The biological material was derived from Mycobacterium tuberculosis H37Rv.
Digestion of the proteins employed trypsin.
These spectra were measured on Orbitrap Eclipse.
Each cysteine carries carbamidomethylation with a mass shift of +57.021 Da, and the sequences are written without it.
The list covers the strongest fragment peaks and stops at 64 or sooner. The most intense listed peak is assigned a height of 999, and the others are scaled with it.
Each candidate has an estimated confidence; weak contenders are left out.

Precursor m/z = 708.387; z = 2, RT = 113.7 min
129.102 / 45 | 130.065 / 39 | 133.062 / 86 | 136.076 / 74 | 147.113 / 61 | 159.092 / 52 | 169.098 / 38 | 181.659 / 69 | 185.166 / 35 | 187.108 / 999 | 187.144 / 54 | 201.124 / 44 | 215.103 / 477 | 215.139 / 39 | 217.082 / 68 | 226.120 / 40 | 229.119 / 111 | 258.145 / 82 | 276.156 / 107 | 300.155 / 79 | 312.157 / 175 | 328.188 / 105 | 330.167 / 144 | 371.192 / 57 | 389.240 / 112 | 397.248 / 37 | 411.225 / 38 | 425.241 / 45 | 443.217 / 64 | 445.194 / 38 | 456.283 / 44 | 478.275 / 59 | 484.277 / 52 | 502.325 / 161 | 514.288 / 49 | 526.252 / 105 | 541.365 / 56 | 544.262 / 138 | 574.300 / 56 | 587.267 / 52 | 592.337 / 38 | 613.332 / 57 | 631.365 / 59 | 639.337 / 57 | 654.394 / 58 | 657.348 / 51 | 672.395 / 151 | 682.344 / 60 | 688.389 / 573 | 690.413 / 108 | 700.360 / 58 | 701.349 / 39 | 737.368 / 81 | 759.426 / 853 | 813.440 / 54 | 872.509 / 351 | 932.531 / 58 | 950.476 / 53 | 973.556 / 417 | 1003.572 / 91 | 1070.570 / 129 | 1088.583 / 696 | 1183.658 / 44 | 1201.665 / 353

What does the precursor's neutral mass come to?
From (m/z − 1.00728) × 2 we get 1414.759 Da.

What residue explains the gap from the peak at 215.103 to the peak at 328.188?
Between the peaks lies a gap of 113.085, matching leucine or isoleucine (L/I), for which the residue mass is 113.084.

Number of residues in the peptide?
13 amino acid residues.

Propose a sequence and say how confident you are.
DVLDTLAGELLEK
Assignment confidence: near certain

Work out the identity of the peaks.
129.102,y1-H2O
147.113,y1
187.108,a2
187.144,int. TL-CO
201.124,int. LD-CO
215.103,b2
215.139,int. TL
217.082,int. DT
229.119,int. LD
258.145,y2-H2O
276.156,y2
300.155,int. GEL
312.157,int. LDT-H2O
328.188,b3
330.167,int. LDT
371.192,int. LAGE
389.240,y3
443.217,b4
478.275,y9-H2O(2+)
502.325,y4
526.252,b5-H2O
544.262,b5
592.337,y11-H2O(2+)
631.365,y5
639.337,b6-H2O
657.348,b6
688.389,y6
759.426,y7
872.509,y8
973.556,y9
1070.570,y10-H2O
1088.583,y10
1183.658,y11-H2O
1201.665,y11